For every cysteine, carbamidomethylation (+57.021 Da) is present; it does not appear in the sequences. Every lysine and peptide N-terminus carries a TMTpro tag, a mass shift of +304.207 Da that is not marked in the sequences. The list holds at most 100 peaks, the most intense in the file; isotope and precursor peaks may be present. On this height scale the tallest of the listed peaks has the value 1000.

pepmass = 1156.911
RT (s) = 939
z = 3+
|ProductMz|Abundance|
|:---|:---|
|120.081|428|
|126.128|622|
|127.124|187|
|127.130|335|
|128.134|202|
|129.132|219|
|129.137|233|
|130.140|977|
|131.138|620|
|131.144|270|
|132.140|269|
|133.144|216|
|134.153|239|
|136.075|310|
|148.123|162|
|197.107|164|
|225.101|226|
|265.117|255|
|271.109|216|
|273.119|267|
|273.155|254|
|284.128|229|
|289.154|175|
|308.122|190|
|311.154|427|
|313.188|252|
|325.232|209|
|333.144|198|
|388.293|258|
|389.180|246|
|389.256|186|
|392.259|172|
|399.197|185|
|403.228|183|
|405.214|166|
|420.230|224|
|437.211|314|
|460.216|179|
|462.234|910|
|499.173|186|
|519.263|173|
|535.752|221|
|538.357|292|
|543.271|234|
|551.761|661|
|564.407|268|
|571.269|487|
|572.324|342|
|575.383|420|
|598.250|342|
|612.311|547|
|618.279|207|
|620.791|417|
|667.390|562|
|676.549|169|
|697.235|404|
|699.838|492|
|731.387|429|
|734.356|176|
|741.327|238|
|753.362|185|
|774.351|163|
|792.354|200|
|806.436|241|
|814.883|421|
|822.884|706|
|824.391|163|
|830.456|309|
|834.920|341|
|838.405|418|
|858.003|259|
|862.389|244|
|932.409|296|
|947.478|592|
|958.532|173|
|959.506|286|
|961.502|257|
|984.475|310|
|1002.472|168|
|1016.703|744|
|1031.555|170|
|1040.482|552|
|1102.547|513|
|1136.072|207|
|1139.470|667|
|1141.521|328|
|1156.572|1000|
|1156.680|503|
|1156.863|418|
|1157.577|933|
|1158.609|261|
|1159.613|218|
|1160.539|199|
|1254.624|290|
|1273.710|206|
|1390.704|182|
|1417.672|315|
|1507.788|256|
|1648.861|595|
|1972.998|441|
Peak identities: 961.502 -> y(9) | 1390.704 -> y(13) | 1972.998 -> y(19) | 753.362 -> b(4) | 824.391 -> b(5) +A | 1141.521 -> b(8) +VM(ox)A | 1254.624 -> b(9) +L | 126.128 -> reporter ion | 127.124 -> reporter ion | 127.130 -> reporter ion | 128.134 -> reporter ion | 129.132 -> reporter ion | 129.137 -> reporter ion | 130.140 -> reporter ion | 131.138 -> reporter ion | 131.144 -> reporter ion | 132.140 -> reporter ion | 133.144 -> reporter ion | 134.153 -> reporter ion
Putative IDs:
1) MGMEAVM(ox)ALLEATPDTPACVVTLSGNQSVR (toss-up, 60%)
Precursor neutral mass: 3467.711 Da

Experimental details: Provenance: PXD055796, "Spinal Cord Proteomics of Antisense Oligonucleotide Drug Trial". Sample from Homo sapiens. Sample conditions: run type: fraction series; material: spinal cord tissue; extract: high-pH reversed-phase peptide fraction; fraction: 06. Digest: trypsin. The fragmentation method was HCD, and the measurements were made on Orbitrap Astral.